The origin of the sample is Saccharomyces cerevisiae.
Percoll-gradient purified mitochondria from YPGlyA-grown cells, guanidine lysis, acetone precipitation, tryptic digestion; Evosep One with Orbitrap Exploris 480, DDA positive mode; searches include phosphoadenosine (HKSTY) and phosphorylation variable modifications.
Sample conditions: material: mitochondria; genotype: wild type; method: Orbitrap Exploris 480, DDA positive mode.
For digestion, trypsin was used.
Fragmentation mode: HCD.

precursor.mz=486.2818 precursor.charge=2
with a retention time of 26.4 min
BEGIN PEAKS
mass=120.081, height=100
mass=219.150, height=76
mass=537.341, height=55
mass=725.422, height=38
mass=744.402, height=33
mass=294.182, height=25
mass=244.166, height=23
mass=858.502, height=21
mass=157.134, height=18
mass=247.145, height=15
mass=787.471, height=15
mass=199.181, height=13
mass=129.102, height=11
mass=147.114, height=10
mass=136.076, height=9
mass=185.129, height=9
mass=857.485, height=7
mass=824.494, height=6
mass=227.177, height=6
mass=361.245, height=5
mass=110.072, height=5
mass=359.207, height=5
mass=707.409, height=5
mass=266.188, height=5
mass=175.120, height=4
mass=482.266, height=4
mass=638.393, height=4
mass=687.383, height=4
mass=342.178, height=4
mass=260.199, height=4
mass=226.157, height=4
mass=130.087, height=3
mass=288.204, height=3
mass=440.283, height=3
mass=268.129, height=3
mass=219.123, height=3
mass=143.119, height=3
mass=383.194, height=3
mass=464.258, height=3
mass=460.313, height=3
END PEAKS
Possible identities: {"FVSTPPVPK": 0.99}
Calculated monoisotopic mass: 970.5488 Da | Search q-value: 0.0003 | Protein's organism: Saccharomyces cerevisiae | Stretches of unproven order: P5-V7
Assignments:
| m/z | ion |
|---|---|
| 120.081 | imm(F) |
| 219.150 | a2 |
| 537.341 | y5 |
| 725.422 | y7 |
| 294.182 | int. PPV |
| 244.166 | y2 |
| 247.145 | b2 |
| 129.102 | y1-H2O |
| 147.114 | y1 |
| 824.494 | y8 |
| 707.409 | y7-H2O |
| 638.393 | y6 |
| 226.157 | y2-H2O |
| 130.087 | y1-NH3 |
| 383.194 | int. STPP |